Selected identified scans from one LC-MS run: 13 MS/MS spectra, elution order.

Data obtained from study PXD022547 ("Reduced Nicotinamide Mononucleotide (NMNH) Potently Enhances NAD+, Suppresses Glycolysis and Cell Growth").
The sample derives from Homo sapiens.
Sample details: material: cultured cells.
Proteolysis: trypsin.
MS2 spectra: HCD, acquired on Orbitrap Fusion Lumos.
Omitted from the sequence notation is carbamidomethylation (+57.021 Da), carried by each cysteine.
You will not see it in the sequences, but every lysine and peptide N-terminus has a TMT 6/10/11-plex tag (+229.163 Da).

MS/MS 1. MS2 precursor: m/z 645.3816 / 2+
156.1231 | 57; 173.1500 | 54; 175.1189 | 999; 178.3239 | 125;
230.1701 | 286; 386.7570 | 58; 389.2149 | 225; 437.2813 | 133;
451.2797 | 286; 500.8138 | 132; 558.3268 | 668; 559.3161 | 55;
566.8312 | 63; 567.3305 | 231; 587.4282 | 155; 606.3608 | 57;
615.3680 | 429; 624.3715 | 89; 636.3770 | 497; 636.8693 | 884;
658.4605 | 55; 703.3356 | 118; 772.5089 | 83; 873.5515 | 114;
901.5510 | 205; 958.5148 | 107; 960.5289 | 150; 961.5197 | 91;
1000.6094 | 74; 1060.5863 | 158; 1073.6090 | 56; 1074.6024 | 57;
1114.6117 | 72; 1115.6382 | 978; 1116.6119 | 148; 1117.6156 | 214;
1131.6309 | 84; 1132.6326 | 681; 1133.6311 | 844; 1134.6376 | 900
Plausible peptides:
1) KANEVDR - very high, 99%
Modified residues: only the fixed ones | Molecular formula: C49[13C]8H98N14[15N]2O17 | Mass error: -1.4 ppm | Backbone bonds with an ion: 6 of 6 | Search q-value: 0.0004
Identified fragments:
| m/z | ion |
|---|---|
| 175.1189 | y1 |
| 389.2149 | y3 |
| 703.3356 | y6 |
| 587.4282 | b1 |
| 658.4605 | b2 |
| 772.5089 | b3 |
| 901.5510 | b4 |
| 451.2797 | b4 2+ |
| 500.8138 | b5 2+ |
| 1115.6382 | b6 |
| 558.3268 | b6 2+ |
| 873.5515 | a4 |
| 636.3770 | precursor-H2O 2+ |
| 636.8693 | precursor-NH3 2+ |
| 230.1701 | whole tag |

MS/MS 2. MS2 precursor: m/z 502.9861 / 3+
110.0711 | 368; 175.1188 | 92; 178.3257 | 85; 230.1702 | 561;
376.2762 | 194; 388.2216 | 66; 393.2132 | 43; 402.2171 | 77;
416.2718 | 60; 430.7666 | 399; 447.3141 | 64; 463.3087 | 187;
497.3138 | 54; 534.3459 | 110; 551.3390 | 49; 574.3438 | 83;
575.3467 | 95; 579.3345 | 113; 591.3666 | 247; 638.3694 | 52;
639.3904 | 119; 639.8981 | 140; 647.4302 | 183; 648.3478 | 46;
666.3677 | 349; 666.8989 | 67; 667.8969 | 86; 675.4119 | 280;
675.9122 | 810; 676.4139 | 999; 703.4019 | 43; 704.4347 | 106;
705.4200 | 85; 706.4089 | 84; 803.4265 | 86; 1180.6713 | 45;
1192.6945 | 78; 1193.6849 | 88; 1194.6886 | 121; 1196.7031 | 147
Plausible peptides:
1) GTKDLSAK - high, 90%
Modified residues: only the fixed ones | Molecular formula: C58[13C]12H122N13[15N]3O19 | Mass error: -1.4 ppm | Backbone bonds with an ion: 4 of 7 | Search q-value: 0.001
Identified fragments:
| m/z | ion |
|---|---|
| 376.2762 | y1 |
| 447.3141 | y2 |
| 534.3459 | y3 |
| 647.4302 | y4 |
| 430.7666 | b4 2+ |
| 497.3138 | precursor-NH3 3+ |
| 230.1702 | whole tag |

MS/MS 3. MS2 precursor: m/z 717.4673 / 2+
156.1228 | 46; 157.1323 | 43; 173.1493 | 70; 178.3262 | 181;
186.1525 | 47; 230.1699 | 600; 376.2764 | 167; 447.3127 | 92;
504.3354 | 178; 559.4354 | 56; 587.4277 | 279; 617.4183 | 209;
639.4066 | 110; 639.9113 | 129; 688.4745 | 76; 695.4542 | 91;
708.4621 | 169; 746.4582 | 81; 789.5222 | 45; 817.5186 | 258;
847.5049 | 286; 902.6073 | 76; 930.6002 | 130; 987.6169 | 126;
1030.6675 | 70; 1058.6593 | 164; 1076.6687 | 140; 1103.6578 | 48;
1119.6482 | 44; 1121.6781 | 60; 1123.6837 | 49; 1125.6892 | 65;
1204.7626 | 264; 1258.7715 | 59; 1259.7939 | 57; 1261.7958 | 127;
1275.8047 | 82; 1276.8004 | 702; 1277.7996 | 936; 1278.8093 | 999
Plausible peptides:
1) KTELGAK - very high, 99%
Modified residues: only the fixed ones | Molecular formula: C56[13C]12H119N12[15N]3O17 | Mass error: -1.5 ppm | Backbone bonds with an ion: 6 of 6 | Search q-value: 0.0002
Identified fragments:
| m/z | ion |
|---|---|
| 376.2764 | y1 |
| 447.3127 | y2 |
| 504.3354 | y3 |
| 617.4183 | y4 |
| 746.4582 | y5 |
| 847.5049 | y6 |
| 587.4277 | b1 |
| 688.4745 | b2 |
| 817.5186 | b3 |
| 930.6002 | b4 |
| 987.6169 | b5 |
| 1058.6593 | b6 |
| 559.4354 | a1 |
| 789.5222 | a3 |
| 902.6073 | a4 |
| 1030.6675 | a6 |
| 708.4621 | precursor-H2O 2+ |
| 230.1699 | whole tag |

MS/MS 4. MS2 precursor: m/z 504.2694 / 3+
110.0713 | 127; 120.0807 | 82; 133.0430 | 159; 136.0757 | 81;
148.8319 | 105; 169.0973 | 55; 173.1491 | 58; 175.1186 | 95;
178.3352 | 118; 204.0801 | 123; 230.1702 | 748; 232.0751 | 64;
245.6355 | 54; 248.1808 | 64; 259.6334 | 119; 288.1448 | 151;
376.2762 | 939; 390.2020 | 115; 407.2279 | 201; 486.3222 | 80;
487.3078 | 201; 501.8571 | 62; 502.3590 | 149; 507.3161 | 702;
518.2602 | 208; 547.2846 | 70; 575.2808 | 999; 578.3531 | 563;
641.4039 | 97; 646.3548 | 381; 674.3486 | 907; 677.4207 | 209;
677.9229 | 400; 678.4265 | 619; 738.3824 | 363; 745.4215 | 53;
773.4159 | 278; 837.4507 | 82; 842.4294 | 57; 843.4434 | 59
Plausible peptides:
1) CQGVVCAMK - very high, 99%
Modified residues: only the fixed ones | Molecular formula: C57[13C]8H113N15[15N]2O17S3 | Mass error: -0.5 ppm | Backbone bonds with an ion: 8 of 8 | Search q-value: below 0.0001
Identified fragments:
| m/z | ion |
|---|---|
| 376.2762 | y1 |
| 507.3161 | y2 |
| 578.3531 | y3 |
| 738.3824 | y4 |
| 837.4507 | y5 |
| 390.2020 | b1 |
| 518.2602 | b2 |
| 575.2808 | b3 |
| 674.3486 | b4 |
| 773.4159 | b5 |
| 547.2846 | a3 |
| 646.3548 | a4 |
| 745.4215 | a5 |
| 204.0801 | internal-CA-CO |
| 232.0751 | internal-CA |
| 133.0430 | C(cam) immonium |
| 230.1702 | whole tag |

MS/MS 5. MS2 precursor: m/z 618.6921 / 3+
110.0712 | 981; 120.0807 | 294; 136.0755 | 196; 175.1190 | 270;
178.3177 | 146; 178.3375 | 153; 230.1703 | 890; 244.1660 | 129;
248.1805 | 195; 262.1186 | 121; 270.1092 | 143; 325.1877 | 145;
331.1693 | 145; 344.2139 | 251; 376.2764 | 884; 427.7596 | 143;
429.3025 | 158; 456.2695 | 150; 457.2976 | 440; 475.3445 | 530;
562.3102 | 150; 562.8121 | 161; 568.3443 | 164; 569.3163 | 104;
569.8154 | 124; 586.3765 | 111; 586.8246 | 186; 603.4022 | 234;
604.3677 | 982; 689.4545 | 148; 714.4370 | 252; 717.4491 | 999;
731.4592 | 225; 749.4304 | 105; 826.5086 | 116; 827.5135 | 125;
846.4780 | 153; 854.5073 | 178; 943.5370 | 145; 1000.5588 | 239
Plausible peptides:
1) NIFLHGPDQQVK - very high, 99%
Modified residues: only the fixed ones | Molecular formula: C79[13C]8H138N20[15N]2O22 | Mass error: -1.1 ppm | Backbone bonds with an ion: 11 of 11 | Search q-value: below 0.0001
Identified fragments:
| m/z | ion |
|---|---|
| 376.2764 | y1 |
| 475.3445 | y2 |
| 603.4022 | y3 |
| 731.4592 | y4 |
| 846.4780 | y5 |
| 943.5370 | y6 |
| 1000.5588 | y7 |
| 569.3163 | y8 2+ |
| 344.2139 | b1 |
| 457.2976 | b2 |
| 604.3677 | b3 |
| 717.4491 | b4 |
| 854.5073 | b5 |
| 427.7596 | b5 2+ |
| 456.2695 | b6 2+ |
| 562.3102 | b8 2+ |
| 586.3765 | y3-NH3 |
| 714.4370 | y4-NH3 |
| 429.3025 | a2 |
| 689.4545 | a4 |
| 826.5086 | a5 |
| 270.1092 | internal-GPD |
| 110.0712 | H immonium |
| 120.0807 | F immonium |
| 230.1703 | whole tag |
| 562.8121 | b8 2+ isotope |
| 569.8154 | y8 2+ isotope |

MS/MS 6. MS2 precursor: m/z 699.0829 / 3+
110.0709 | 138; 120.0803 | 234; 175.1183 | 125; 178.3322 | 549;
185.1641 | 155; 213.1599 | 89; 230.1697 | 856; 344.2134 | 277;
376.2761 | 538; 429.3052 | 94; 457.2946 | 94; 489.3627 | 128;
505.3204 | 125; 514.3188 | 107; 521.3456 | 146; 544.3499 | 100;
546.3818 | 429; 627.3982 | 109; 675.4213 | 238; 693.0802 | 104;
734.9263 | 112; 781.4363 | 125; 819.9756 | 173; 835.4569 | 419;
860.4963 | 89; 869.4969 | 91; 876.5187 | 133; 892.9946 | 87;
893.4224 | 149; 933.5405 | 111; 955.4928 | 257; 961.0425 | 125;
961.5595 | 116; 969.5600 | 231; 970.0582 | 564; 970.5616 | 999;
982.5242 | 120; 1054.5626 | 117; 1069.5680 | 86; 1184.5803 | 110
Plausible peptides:
1) NLGIGKVSSFEEK - very high, 99%
Modified residues: only the fixed ones | Molecular formula: C86[13C]12H162N19[15N]3O27 | Mass error: -1.2 ppm | Backbone bonds with an ion: 9 of 12 | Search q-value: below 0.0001
Identified fragments:
| m/z | ion |
|---|---|
| 376.2761 | y1 |
| 505.3204 | y2 |
| 781.4363 | y4 |
| 955.4928 | y6 |
| 1054.5626 | y7 |
| 734.9263 | y9 2+ |
| 819.9756 | y11 2+ |
| 876.5187 | y12 2+ |
| 344.2134 | b1 |
| 457.2946 | b2 |
| 514.3188 | b3 |
| 627.3982 | b4 |
| 521.3456 | b6 2+ |
| 860.4963 | b12 2+ |
| 429.3052 | a2 |
| 693.0802 | precursor-H2O 3+ |
| 120.0803 | F immonium |
| 230.1697 | whole tag |

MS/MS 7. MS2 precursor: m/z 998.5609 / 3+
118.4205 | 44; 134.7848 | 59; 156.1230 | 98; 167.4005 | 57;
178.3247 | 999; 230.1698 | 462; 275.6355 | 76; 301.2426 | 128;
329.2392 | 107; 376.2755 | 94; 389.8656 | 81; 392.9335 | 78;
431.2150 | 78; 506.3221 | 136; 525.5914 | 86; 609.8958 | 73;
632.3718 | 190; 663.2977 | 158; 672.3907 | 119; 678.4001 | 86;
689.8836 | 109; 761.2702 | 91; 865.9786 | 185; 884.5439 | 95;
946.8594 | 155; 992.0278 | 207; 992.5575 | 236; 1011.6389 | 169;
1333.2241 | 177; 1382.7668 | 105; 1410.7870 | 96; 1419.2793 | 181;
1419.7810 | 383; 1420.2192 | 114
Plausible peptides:
1) VAASNIVQMKDDHDKMFK - high, 90%
Modified residues: only the fixed ones | Molecular formula: C121[13C]16H225N29[15N]4O36S2 | Mass error: -1.4 ppm | Backbone bonds with an ion: 7 of 17 | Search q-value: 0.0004
Identified fragments:
| m/z | ion |
|---|---|
| 376.2755 | y1 |
| 1011.6389 | y4 |
| 506.3221 | y4 2+ |
| 632.3718 | y6 2+ |
| 689.8836 | y7 2+ |
| 1333.2241 | y17 2+ |
| 329.2392 | b1 |
| 672.3907 | b5 |
| 884.5439 | b7 |
| 865.9786 | b12 2+ |
| 992.0278 | b14 2+ |
| 301.2426 | a1 |
| 992.5575 | precursor-H2O 3+ |
| 230.1698 | whole tag |

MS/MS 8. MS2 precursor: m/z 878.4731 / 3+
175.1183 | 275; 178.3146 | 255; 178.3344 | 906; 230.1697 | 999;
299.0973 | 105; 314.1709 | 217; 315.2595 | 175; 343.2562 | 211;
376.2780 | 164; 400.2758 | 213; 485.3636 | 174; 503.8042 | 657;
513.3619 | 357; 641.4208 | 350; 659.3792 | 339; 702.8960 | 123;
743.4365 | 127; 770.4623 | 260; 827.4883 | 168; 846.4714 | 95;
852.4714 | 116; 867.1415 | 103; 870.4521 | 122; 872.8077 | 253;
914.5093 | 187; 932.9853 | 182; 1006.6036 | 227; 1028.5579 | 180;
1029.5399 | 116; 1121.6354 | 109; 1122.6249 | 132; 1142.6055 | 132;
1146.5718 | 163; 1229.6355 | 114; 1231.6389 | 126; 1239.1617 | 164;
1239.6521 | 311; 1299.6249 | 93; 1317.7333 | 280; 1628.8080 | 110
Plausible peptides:
1) LGLQEGSNNSSPVDFVNNKR - very high, 99%
Modified residues: only the fixed ones | Molecular formula: C107[13C]8H187N31[15N]2O37 | Mass error: -0.0 ppm | Backbone bonds with an ion: 14 of 19 | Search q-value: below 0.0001
Identified fragments:
| m/z | ion |
|---|---|
| 175.1183 | y1 |
| 1006.6036 | y6 |
| 503.8042 | y6 2+ |
| 1121.6354 | y7 |
| 659.3792 | y9 2+ |
| 702.8960 | y10 2+ |
| 343.2562 | b1 |
| 400.2758 | b2 |
| 513.3619 | b3 |
| 641.4208 | b4 |
| 770.4623 | b5 |
| 827.4883 | b6 |
| 914.5093 | b7 |
| 1028.5579 | b8 |
| 1142.6055 | b9 |
| 1229.6355 | b10 |
| 743.4365 | y4-NH3 |
| 1299.6249 | b11-NH3 |
| 315.2595 | a1 |
| 485.3636 | a3 |
| 872.8077 | precursor-NH3 3+ |
| 230.1697 | whole tag |

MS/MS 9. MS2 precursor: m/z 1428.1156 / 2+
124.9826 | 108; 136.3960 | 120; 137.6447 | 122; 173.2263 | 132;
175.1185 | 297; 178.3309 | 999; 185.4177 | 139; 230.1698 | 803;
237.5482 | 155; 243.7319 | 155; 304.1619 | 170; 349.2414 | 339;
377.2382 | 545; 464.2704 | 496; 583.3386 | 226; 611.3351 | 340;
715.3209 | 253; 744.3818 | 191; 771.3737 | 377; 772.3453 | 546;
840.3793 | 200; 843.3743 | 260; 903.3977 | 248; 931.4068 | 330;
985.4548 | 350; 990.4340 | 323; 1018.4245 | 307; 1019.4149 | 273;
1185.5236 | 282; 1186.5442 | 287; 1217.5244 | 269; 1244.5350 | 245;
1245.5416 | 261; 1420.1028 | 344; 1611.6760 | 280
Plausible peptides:
1) FSFCCSPEPEAEAEAAAGPGPCER - very high, 99%
Modified residues: only the fixed ones | Molecular formula: C117[13C]4H180N31[15N]O42S3 | Mass error: -1.2 ppm | Backbone bonds with an ion: 14 of 23 | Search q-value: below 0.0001
Identified fragments:
| m/z | ion |
|---|---|
| 175.1185 | y1 |
| 304.1619 | y2 |
| 715.3209 | y6 |
| 772.3453 | y7 |
| 843.3743 | y8 |
| 985.4548 | y10 |
| 1185.5236 | y12 |
| 1611.6760 | y16 |
| 377.2382 | b1 |
| 464.2704 | b2 |
| 611.3351 | b3 |
| 771.3737 | b4 |
| 931.4068 | b5 |
| 1018.4245 | b6 |
| 1244.5350 | b8 |
| 349.2414 | a1 |
| 583.3386 | a3 |
| 990.4340 | a6 |
| 230.1698 | whole tag |
| 1245.5416 | b8 isotope |

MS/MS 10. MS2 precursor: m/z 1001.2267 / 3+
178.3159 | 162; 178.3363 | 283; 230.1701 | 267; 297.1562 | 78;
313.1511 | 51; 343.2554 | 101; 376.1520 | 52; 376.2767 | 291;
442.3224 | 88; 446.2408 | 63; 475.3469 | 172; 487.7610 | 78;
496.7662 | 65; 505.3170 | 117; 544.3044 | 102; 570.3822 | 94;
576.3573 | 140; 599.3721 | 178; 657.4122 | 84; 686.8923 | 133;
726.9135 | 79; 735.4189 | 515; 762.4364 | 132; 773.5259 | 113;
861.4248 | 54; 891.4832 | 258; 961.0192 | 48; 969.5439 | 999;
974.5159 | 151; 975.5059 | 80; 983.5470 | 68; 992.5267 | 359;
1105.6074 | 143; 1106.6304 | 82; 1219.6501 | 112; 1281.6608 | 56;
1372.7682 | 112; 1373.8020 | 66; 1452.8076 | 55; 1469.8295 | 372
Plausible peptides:
1) AQGLYETINVTIPPGTQTDQKIR - high, 90%
Modified residues: only the fixed ones | Molecular formula: C127[13C]8H223N33[15N]2O41 | Mass error: -2.2 ppm | Backbone bonds with an ion: 9 of 22 | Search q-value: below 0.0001
Identified fragments:
| m/z | ion |
|---|---|
| 773.5259 | y4 |
| 1372.7682 | y10 |
| 686.8923 | y10 2+ |
| 1469.8295 | y11 |
| 735.4189 | y11 2+ |
| 599.3721 | b4 |
| 762.4364 | b5 |
| 891.4832 | b6 |
| 992.5267 | b7 |
| 1105.6074 | b8 |
| 1219.6501 | b9 |
| 1452.8076 | y11-NH3 |
| 974.5159 | b7-H2O |
| 975.5059 | b7-NH3 |
| 230.1701 | whole tag |

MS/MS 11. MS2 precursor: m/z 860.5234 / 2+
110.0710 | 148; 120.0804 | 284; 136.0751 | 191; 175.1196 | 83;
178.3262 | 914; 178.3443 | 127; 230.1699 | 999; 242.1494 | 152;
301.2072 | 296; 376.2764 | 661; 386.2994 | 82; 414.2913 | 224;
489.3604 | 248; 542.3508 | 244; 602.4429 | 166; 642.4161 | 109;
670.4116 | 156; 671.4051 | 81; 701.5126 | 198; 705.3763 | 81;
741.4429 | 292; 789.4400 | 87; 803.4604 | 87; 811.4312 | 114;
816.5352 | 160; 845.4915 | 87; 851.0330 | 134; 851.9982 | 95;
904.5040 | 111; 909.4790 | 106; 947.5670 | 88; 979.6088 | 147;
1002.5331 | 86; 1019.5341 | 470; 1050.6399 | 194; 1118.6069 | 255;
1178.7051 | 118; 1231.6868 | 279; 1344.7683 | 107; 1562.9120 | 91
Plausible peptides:
1) ALQQAYDVLIK - very high, 99%
Modified residues: only the fixed ones | Molecular formula: C74[13C]8H136N16[15N]2O21 | Mass error: -0.8 ppm | Backbone bonds with an ion: 10 of 10 | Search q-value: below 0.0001
Identified fragments:
| m/z | ion |
|---|---|
| 376.2764 | y1 |
| 489.3604 | y2 |
| 602.4429 | y3 |
| 701.5126 | y4 |
| 816.5352 | y5 |
| 979.6088 | y6 |
| 1050.6399 | y7 |
| 1178.7051 | y8 |
| 301.2072 | b1 |
| 414.2913 | b2 |
| 542.3508 | b3 |
| 670.4116 | b4 |
| 741.4429 | b5 |
| 904.5040 | b6 |
| 1019.5341 | b7 |
| 1118.6069 | b8 |
| 1231.6868 | b9 |
| 1344.7683 | b10 |
| 386.2994 | a2 |
| 642.4161 | a4 |
| 242.1494 | internal-LQ |
| 136.0751 | Y immonium |
| 230.1699 | whole tag |

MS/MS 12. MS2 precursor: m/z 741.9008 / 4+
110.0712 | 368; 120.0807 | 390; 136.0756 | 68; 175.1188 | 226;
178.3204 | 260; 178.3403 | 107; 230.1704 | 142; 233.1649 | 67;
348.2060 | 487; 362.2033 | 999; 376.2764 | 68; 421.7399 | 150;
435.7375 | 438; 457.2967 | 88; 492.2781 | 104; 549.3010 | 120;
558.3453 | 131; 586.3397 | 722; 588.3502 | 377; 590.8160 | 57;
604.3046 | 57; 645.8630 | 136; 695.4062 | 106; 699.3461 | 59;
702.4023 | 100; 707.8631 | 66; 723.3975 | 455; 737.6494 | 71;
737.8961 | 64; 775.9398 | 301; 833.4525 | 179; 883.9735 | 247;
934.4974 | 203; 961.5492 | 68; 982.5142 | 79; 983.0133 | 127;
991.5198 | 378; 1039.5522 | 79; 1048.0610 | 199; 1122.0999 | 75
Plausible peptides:
1) LNEHFLNTTDFLDTIKSNLDR - very high, 99%
Modified residues: only the fixed ones | Molecular formula: C126[13C]8H212N32[15N]2O41 | Mass error: -0.6 ppm | Backbone bonds with an ion: 14 of 20 | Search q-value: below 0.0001
Identified fragments:
| m/z | ion |
|---|---|
| 175.1188 | y1 |
| 604.3046 | y5 |
| 588.3502 | y8 2+ |
| 645.8630 | y9 2+ |
| 702.4023 | y10 2+ |
| 775.9398 | y11 2+ |
| 833.4525 | y12 2+ |
| 883.9735 | y13 2+ |
| 934.4974 | y14 2+ |
| 991.5198 | y15 2+ |
| 1048.0610 | y16 2+ |
| 457.2967 | b2 |
| 586.3397 | b3 |
| 723.3975 | b4 |
| 362.2033 | b4 2+ |
| 435.7375 | b5 2+ |
| 492.2781 | b6 2+ |
| 549.3010 | b7 2+ |
| 707.8631 | b10 2+ |
| 982.5142 | y15-H2O 2+ |
| 983.0133 | y15-NH3 2+ |
| 1039.5522 | y16-NH3 2+ |
| 590.8160 | b8-H2O 2+ |
| 699.3461 | b10-NH3 2+ |
| 558.3453 | a3 |
| 695.4062 | a4 |
| 737.6494 | precursor-NH3 4+ |
| 110.0712 | H immonium |
| 120.0807 | F immonium |
| 230.1704 | whole tag |
| 737.8961 | precursor-NH3 4+ isotope |

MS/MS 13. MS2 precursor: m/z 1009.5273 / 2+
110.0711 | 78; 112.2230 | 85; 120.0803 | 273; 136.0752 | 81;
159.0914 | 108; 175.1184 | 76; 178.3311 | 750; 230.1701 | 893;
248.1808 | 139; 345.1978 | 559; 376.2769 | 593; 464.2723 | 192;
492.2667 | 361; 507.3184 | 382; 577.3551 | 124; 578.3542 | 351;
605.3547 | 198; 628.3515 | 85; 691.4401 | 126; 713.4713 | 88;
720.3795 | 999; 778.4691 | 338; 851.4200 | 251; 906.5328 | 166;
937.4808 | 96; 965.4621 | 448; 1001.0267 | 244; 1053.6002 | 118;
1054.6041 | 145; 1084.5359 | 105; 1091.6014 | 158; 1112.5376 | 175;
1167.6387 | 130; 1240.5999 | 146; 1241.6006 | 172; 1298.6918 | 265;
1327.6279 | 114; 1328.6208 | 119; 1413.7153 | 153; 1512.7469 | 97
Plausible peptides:
1) DFLDMNFQSLAMK - very high, 99%
Modified residues: only the fixed ones | Molecular formula: C85[13C]8H146N18[15N]2O25S2 | Mass error: -0.9 ppm | Backbone bonds with an ion: 12 of 12 | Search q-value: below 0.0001
Identified fragments:
| m/z | ion |
|---|---|
| 376.2769 | y1 |
| 507.3184 | y2 |
| 578.3542 | y3 |
| 691.4401 | y4 |
| 778.4691 | y5 |
| 906.5328 | y6 |
| 1053.6002 | y7 |
| 1167.6387 | y8 |
| 1298.6918 | y9 |
| 1413.7153 | y10 |
| 345.1978 | b1 |
| 492.2667 | b2 |
| 605.3547 | b3 |
| 720.3795 | b4 |
| 851.4200 | b5 |
| 965.4621 | b6 |
| 1112.5376 | b7 |
| 1240.5999 | b8 |
| 1327.6279 | b9 |
| 464.2723 | a2 |
| 577.3551 | a3 |
| 1084.5359 | a7 |
| 1001.0267 | precursor-NH3 2+ |
| 120.0803 | F immonium |
| 230.1701 | whole tag |
| 1054.6041 | y7 isotope |
| 1241.6006 | b8 isotope |
| 1328.6208 | b9 isotope |